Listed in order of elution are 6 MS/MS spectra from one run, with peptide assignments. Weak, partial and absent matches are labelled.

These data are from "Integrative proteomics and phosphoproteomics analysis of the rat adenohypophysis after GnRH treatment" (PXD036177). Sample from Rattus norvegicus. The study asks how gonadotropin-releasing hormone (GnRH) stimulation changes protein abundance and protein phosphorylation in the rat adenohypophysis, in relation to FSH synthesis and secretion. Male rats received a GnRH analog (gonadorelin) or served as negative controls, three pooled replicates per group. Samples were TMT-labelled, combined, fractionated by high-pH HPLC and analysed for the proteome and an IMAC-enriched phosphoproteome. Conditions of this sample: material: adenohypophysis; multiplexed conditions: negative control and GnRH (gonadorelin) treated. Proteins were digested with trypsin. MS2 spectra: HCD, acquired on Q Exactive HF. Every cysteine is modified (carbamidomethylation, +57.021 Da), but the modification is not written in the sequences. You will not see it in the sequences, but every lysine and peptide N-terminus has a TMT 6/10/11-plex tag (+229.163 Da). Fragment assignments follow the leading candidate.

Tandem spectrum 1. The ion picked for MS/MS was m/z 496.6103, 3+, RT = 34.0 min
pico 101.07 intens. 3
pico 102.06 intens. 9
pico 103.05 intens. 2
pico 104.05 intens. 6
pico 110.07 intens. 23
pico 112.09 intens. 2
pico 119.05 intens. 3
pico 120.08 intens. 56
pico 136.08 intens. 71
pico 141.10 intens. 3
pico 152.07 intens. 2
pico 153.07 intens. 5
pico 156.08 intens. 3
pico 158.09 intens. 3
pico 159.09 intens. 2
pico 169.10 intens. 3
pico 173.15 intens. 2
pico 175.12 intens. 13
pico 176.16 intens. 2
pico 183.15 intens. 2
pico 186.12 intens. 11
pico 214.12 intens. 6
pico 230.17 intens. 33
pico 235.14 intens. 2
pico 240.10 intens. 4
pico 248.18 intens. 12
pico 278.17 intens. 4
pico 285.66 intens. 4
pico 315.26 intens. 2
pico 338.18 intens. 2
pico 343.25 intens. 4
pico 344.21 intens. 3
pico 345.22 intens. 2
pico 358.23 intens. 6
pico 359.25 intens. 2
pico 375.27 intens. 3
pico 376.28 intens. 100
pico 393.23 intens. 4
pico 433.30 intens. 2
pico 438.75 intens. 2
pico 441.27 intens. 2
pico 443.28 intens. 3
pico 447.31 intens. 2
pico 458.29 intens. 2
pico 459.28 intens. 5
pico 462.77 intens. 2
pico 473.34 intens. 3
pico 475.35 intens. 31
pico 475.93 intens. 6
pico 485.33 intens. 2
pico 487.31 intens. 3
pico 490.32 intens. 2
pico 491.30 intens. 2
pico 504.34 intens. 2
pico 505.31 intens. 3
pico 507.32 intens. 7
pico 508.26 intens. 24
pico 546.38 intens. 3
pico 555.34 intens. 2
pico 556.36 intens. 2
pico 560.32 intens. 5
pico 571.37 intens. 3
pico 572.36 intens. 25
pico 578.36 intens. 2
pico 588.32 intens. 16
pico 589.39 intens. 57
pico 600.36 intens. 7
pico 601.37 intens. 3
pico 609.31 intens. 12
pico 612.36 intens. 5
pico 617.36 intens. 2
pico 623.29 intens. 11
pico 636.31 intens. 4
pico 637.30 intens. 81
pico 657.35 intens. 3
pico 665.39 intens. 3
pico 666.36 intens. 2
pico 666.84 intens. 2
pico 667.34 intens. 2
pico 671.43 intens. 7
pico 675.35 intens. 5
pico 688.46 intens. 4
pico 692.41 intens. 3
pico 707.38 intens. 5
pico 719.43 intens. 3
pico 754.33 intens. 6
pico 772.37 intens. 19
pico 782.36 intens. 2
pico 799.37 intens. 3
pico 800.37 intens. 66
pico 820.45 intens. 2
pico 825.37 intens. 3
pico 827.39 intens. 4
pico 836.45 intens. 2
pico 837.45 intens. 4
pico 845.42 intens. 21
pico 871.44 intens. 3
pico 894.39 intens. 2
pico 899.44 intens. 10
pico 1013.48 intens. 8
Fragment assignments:
  376.28 y1
  475.35 y2
  589.39 y3
  688.46 y4
  393.23 b1
  508.26 b2
  637.30 b3
  800.37 b4
  899.44 b5
  1013.48 b6
  359.25 y1-NH3
  572.36 y3-NH3
  671.43 y4-NH3
  782.36 b4-H2O
  609.31 a3
  772.37 a4
  871.44 a5
  186.12 VN-CO internal
  214.12 VN internal
  102.06 imm E
  136.08 imm Y
  230.17 whole tag
Proposed peptide: YDEYVNVK (firm)
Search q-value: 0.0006; Order not fixed by the main ion series: none
Apparently also in the isolation window: YDDMASAMK, charge 3, m/z 497.25; its peaks: y3 578.36, b3 623.29, y4 665.39, b5 825.37

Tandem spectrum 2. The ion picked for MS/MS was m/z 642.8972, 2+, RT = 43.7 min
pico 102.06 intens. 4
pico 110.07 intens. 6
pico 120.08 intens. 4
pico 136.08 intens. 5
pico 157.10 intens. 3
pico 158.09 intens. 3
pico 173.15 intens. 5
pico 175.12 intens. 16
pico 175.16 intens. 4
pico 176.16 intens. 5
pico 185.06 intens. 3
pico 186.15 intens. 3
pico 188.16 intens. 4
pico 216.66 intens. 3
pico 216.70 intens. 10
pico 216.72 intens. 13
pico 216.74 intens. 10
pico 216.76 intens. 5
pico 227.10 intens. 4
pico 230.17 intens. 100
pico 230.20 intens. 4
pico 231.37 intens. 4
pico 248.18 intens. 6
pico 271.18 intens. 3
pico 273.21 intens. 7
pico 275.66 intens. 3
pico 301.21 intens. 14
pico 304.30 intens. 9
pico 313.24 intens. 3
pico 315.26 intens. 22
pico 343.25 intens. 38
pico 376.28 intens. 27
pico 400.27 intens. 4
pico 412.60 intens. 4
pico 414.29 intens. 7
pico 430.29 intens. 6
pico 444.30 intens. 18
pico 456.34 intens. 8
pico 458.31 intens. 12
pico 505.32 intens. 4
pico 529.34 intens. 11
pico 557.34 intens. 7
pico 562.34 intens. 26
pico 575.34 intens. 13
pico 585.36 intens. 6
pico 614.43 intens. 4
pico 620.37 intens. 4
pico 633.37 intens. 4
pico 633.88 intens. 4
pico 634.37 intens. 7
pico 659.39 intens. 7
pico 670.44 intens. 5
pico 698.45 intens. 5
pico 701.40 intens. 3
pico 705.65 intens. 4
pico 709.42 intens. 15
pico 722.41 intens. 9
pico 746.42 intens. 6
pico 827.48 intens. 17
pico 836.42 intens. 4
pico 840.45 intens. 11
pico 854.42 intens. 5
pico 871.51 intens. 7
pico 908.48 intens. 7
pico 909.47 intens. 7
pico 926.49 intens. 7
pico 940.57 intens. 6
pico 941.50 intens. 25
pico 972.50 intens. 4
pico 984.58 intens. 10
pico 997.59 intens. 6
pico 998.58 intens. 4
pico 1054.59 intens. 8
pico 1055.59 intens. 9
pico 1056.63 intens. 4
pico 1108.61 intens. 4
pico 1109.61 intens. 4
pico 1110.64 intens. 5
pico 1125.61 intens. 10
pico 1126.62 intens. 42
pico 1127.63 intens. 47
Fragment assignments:
  175.12 y1
  458.31 y4
  871.51 y8
  984.58 y9
  301.21 b1
  414.29 b2
  585.36 b4
  698.45 b5
  827.48 b6
  940.57 b7
  997.59 b8
  158.09 y1-NH3
  271.18 y2-NH3
  273.21 a1
  670.44 a5
  633.88 prec-H2O^2+
  634.37 prec-NH3^2+
  102.06 imm E
  230.17 whole tag
Proposed peptide: AIGNIELGIR (firm)
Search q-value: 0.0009; Order not fixed by the main ion series: G3-N4

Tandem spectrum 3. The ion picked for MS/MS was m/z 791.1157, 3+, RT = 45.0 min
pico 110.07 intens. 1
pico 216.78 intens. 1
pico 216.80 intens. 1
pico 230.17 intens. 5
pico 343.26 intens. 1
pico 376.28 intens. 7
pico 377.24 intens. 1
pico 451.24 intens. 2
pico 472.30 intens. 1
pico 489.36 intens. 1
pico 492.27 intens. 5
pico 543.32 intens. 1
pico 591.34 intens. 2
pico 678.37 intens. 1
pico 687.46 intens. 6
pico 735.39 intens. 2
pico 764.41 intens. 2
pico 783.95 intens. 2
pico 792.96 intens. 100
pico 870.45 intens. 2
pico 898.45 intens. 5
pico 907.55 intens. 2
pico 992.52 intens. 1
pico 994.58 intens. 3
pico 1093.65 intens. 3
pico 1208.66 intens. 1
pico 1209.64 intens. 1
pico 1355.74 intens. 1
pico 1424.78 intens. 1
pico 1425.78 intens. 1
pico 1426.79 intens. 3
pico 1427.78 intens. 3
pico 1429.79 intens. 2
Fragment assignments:
  376.28 y1
  764.41 b5
  451.24 b6^2+
  110.07 imm H
  230.17 whole tag
Proposed peptide: STFQAHLAPVVCIDQVK (tentative); or FDVSTMEKNASNLVK selected as M+1 (speculative)
More than one peptide fits the precursor and some of the fragments.

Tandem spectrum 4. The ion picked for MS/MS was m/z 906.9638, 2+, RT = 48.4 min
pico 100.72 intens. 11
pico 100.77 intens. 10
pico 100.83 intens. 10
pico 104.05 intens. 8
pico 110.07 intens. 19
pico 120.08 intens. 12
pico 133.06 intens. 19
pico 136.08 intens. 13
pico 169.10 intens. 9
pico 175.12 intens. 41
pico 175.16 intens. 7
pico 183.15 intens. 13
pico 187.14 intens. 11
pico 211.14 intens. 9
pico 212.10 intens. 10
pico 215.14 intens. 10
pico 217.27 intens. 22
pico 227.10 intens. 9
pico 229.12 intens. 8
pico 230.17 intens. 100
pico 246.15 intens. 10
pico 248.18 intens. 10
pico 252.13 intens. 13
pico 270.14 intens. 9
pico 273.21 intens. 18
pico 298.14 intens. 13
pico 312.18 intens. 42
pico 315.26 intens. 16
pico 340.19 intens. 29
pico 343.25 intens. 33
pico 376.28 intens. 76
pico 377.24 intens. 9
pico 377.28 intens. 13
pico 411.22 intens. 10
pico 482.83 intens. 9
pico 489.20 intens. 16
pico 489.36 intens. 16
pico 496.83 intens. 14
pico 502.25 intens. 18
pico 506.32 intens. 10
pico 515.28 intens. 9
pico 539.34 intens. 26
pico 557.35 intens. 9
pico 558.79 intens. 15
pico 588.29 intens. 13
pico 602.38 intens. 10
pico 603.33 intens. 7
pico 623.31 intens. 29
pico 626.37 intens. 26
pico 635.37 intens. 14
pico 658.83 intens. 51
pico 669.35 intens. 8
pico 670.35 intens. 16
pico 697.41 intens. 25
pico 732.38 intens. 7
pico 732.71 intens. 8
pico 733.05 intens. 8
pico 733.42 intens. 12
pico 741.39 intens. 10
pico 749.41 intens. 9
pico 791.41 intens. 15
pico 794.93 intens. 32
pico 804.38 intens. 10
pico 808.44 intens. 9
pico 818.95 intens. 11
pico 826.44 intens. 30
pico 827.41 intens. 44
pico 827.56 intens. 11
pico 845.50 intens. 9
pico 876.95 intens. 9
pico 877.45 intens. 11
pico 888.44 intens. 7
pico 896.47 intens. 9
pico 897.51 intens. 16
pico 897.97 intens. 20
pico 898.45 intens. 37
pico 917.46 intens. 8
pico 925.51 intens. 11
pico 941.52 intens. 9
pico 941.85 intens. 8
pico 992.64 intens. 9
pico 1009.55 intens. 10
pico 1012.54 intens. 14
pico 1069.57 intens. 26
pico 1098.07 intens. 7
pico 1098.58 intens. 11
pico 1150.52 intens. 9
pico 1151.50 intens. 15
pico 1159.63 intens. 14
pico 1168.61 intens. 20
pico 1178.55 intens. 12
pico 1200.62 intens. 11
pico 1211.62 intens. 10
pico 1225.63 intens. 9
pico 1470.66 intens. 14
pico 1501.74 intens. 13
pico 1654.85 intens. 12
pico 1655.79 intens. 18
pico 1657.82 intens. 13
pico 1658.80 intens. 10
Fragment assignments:
  175.12 y1
  312.18 y2
  588.29 y4
  917.46 y7
  1178.55 y9
  1470.66 y11
  343.25 b1
  506.32 b2
  635.37 b3
  749.41 b4
  896.47 b5
  1009.55 b6
  1225.63 b8
  1501.74 b10
  732.38 b4-NH3
  315.26 a1
  897.97 prec-H2O^2+
  898.45 prec-NH3^2+
  110.07 imm H
  120.08 imm F
  136.08 imm Y
  230.17 whole tag
Proposed peptide: LYENFISEFEHR (firm)
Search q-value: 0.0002; Order not fixed by the main ion series: S7-E8, F9-E10
Apparently also in the isolation window: ASSQSTDPLEAMAMGSVEASYK, charge 3, m/z 906.79; its peaks: y1 376.28, y2 539.34, b4 603.33, y3 626.37, y4 697.41, b6 791.41, y6 925.51, y8 1069.57

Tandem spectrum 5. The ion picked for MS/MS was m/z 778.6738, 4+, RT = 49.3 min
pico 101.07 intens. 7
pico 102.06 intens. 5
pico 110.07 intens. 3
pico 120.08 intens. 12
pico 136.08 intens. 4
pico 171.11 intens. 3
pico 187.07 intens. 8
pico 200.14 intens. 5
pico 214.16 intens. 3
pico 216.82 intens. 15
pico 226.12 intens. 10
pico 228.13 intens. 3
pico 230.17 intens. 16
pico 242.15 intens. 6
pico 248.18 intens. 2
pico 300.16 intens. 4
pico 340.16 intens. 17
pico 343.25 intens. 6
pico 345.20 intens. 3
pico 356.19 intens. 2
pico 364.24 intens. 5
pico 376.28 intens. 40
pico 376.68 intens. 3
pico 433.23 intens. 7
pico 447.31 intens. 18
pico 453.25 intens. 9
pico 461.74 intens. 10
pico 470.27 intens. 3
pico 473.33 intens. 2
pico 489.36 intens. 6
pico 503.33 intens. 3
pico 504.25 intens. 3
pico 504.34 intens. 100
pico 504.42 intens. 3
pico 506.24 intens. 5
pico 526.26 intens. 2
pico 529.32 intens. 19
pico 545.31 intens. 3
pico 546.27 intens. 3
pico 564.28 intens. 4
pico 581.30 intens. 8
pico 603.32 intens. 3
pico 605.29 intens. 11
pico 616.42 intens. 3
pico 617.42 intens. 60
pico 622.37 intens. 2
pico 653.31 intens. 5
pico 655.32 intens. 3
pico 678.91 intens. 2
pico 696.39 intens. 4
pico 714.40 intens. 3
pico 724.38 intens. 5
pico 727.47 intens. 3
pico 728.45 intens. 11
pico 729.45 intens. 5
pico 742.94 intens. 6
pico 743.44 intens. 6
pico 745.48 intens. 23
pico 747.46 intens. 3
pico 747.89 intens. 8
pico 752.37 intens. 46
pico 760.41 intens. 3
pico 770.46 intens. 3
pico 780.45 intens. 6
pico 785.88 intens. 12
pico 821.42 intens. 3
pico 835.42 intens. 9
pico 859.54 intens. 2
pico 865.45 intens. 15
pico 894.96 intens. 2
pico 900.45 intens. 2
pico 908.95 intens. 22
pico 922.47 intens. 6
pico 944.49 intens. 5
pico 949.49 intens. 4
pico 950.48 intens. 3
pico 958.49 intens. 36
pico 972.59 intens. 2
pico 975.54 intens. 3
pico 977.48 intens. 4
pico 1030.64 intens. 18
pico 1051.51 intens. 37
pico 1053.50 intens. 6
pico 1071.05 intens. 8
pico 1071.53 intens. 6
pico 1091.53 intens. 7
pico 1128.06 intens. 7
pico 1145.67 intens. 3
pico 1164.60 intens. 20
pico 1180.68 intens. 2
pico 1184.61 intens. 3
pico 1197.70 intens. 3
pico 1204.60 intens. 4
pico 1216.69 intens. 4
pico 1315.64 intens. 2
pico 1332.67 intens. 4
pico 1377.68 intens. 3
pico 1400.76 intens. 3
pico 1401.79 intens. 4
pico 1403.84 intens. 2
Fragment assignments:
  376.28 y1
  447.31 y2
  504.34 y3
  617.42 y4
  745.48 y5
  1180.68 y20^2+
  605.29 b4
  752.37 b5
  865.45 b6
  922.47 b7
  1051.51 b8
  1164.60 b9
  728.45 y5-NH3
  949.49 b16-NH3^2+
  171.11 LG internal
  187.07 GE internal
  200.14 NL-CO internal
  214.16 LQ-CO internal
  226.12 PQ internal
  228.13 NL internal
  242.15 LQ internal
  300.16 LGE internal
  340.16 PQN internal
  356.19 QNL internal
  453.25 PQNL internal
  581.30 PQNLQ internal
  101.07 imm Q
  102.06 imm E
  110.07 imm H
  120.08 imm F
  230.17 whole tag
Proposed peptide: SCGAFLGELPNGHVFVPQNLQLGAK (good)
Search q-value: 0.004; Order not fixed by the main ion series: S1-A4, P10-L20

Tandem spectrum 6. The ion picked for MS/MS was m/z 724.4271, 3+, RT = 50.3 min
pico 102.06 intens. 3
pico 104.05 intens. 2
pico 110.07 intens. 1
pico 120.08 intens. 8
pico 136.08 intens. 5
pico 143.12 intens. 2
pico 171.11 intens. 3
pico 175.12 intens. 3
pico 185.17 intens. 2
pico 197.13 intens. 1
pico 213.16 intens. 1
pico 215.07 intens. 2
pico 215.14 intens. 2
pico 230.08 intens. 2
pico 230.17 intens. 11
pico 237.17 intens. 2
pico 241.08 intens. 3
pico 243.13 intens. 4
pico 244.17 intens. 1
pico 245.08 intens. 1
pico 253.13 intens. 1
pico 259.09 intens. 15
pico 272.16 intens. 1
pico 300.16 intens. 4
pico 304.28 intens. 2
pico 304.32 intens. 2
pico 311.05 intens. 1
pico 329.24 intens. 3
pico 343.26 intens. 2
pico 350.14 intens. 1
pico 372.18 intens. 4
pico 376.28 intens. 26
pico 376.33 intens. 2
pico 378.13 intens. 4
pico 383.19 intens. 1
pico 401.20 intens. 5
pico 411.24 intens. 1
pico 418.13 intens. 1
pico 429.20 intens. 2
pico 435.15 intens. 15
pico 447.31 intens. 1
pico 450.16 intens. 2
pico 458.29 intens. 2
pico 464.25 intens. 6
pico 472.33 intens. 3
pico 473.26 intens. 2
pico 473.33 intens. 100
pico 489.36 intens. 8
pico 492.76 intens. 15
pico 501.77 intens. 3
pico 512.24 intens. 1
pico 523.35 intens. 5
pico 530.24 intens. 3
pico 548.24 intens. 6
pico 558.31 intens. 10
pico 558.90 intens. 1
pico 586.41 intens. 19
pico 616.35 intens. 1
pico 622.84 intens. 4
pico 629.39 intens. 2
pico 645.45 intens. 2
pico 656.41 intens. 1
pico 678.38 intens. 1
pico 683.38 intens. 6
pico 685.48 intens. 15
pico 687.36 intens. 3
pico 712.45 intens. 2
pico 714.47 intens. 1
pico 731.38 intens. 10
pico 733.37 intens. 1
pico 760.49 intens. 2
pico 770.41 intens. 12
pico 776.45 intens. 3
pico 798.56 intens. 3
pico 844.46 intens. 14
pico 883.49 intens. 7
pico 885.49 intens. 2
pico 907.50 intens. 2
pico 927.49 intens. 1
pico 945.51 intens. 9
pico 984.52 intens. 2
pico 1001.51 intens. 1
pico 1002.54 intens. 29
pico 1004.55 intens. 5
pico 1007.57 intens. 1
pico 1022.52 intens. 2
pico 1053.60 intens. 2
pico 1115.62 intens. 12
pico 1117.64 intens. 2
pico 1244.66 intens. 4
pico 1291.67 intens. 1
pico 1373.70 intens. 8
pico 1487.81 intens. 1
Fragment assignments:
  376.28 y1
  473.33 y2
  237.17 y2^2+
  586.41 y3
  685.48 y4
  798.56 y5
  329.24 b1
  458.29 b2
  616.35 b4
  731.38 b5
  844.46 b6
  945.51 b7
  1002.54 b8
  1115.62 b9
  1244.66 b10
  1373.70 b11
  927.49 b7-H2O
  984.52 b8-H2O
  143.12 GI-CO internal
  171.11 GI internal
  185.17 IV-CO internal
  197.13 IT-H2O internal
  213.16 IV internal
  215.14 IT internal
  241.08 EE-H2O internal
  243.13 IE internal
  259.09 EE internal
  272.16 ITG internal
  300.16 GIE internal
  372.18 IEE internal
  401.20 TGIE internal
  429.20 GIEE internal
  102.06 imm E
  230.17 whole tag
Proposed peptide: VEGTDITGIEEIVIPK (firm)
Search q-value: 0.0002; Order not fixed by the main ion series: G3-T4